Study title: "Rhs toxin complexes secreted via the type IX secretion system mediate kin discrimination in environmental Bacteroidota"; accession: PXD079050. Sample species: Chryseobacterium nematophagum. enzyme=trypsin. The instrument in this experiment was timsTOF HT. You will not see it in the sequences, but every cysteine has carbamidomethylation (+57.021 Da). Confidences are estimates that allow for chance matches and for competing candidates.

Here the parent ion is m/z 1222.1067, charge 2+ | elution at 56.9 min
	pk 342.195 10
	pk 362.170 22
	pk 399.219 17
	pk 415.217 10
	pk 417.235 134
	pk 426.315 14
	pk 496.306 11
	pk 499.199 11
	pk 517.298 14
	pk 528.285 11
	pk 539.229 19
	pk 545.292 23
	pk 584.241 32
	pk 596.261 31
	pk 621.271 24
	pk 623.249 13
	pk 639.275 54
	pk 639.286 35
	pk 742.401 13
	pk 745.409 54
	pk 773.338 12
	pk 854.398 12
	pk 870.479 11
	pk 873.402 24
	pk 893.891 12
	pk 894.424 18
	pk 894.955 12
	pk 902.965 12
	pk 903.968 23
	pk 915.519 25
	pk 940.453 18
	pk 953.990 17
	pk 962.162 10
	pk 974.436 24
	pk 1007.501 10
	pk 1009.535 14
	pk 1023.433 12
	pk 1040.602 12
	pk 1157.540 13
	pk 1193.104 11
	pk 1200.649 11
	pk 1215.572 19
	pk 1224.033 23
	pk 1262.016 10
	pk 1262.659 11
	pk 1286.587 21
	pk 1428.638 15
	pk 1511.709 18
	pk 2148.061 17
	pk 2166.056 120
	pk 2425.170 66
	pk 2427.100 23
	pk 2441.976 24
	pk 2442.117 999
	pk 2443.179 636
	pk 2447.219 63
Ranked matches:
  YNPYTPGTETGAALLNAIYEER - 0.90
PTMs: none | Monoisotopic mass: 2442.1703 Da | Precursor mass error: +11.7 ppm | Backbone bonds with an ion: 7 of 21 | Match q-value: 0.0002 | Protein: RagB/SusD family nutrient uptake outer membrane protein (D1632_07405, A0A3M7LB72) | Location: 396-417 | Neutral mass: 2442.199 Da | Order not shown by the fragments: Y1-N2, P3-T5, P6-E9, T10-G11, A12-L14, N16-I18, Y19-R22
Assignments:
2166.056 y(20)
639.275 b(5)
596.261 y(4)
621.271 b(5)-H2O
894.424 y(7)
2148.061 y(20)-H2O
1023.433 b(9)
902.965 y(17)++
1262.659 y(11)
1007.501 y(8)